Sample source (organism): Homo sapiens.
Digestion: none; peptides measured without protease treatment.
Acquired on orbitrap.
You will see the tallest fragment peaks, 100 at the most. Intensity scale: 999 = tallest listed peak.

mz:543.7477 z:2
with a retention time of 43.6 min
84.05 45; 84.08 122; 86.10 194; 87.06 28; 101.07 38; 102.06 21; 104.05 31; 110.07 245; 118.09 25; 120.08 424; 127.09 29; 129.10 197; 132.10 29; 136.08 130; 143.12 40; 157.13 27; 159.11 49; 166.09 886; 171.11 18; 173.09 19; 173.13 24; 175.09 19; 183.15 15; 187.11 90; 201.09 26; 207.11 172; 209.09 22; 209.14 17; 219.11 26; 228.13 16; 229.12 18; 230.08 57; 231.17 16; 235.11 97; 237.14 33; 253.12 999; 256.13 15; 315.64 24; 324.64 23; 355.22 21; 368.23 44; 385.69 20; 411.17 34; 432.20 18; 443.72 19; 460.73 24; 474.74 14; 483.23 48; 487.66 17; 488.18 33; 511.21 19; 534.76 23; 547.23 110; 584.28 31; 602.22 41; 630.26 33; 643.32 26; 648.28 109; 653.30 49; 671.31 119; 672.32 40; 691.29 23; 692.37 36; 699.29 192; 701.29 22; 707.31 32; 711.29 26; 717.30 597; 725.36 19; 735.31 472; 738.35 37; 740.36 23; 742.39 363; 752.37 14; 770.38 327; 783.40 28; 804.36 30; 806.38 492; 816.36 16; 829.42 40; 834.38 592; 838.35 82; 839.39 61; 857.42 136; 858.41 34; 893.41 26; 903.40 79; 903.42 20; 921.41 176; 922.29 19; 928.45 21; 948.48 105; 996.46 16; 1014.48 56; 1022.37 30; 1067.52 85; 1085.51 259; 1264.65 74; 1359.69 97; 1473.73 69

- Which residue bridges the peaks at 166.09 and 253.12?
  The gap is 87.03, which matches serine (S), residue mass 87.03.

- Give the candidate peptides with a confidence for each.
  RM(ox)QDTSVSF (0.99)

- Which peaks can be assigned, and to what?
  166.09 (y1), 253.12 (y2), 432.20 (b3), 547.23 (b4), 648.28 (b5), 324.64 (b5++), 735.31 (b6), 834.38 (b7), 921.41 (b8), 235.11 (y2-H2O), 483.23 (b4-CH4SO), 584.28 (b5-CH4SO), 630.26 (b5-H2O), 315.64 (b5-H2O++), 671.31 (b6-CH4SO), 717.30 (b6-H2O), 770.38 (b7-CH4SO), 816.36 (b7-H2O), 857.42 (b8-CH4SO), 903.40 (b8-H2O), 707.31 (a6), 806.38 (a7), 893.41 (a8), 159.11 (int. SV-CO), 187.11 (int. SV), 84.05 (Q-NH3 immonium), 101.07 (Q immonium), 104.05 (M immonium), 120.08 (F immonium)